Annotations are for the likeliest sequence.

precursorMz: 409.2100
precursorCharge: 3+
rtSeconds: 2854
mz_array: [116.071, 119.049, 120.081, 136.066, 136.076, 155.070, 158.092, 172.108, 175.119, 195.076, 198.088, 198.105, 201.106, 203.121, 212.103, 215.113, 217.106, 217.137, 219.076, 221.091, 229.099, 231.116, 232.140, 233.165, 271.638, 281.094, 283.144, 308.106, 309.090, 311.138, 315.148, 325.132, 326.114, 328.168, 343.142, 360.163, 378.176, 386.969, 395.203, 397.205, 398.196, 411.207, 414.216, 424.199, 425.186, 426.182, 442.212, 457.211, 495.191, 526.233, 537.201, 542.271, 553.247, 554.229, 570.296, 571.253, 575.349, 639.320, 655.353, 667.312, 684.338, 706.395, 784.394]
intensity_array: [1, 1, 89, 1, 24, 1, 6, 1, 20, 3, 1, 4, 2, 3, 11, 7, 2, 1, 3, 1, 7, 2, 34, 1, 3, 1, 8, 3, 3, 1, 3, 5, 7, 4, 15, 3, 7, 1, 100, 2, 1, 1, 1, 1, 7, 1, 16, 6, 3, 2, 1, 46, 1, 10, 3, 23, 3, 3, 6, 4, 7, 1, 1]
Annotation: 175.119 y1+ +R, 232.140 y2+ +G, 395.203 y3+ +Y, 198.105 y3++, 542.271 y4+ +F, 271.638 y4++, 655.353 y5+ +L, 784.394 y6+ +E, 212.103 b2+ +NP, 343.142 b3+ +M, 442.212 b4+ +V, 571.253 b5+ +E, 684.338 b6+ +L, 158.092 y1-NH3+, 215.113 y2-NH3+, 378.176 y3-NH3+, 195.076 b2-NH3+, 325.132 b3-H2O+, 326.114 b3-NH3+, 424.199 b4-H2O+, 425.186 b4-NH3+, 553.247 b5-H2O+, 554.229 b5-NH3+, 667.312 b6-NH3+, 315.148 a3+, 414.216 a4+, 201.106 PM-CO internal, 203.121 MV-CO internal, 221.091 YG internal, 229.099 PM internal, 231.116 MV internal, 283.144 FY-CO internal, 311.138 FY internal, 328.168 PMV internal, 457.211 PMVE internal, 570.296 PMVEL internal, 120.081 F immonium, 136.076 Y immonium
Leading candidate: NPMVELFYGR (prob. 0.90)
Modified residues: none; Elemental formula: C56H84N14O15S; Precursor mass error: +9.8 ppm; Matched intensity: 92%; Bond coverage: 8 of 9; From protein: Ubiquitin carboxyl-terminal hydrolase 25 (USP25, Q9UHP3); Residues: 293-302; Protein's organism: Homo sapiens; Order not shown by the fragments: N1-P2

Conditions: Species sampled: Homo sapiens. Peptides were generated by digestion with trypsin. Fragmentation method: HCD.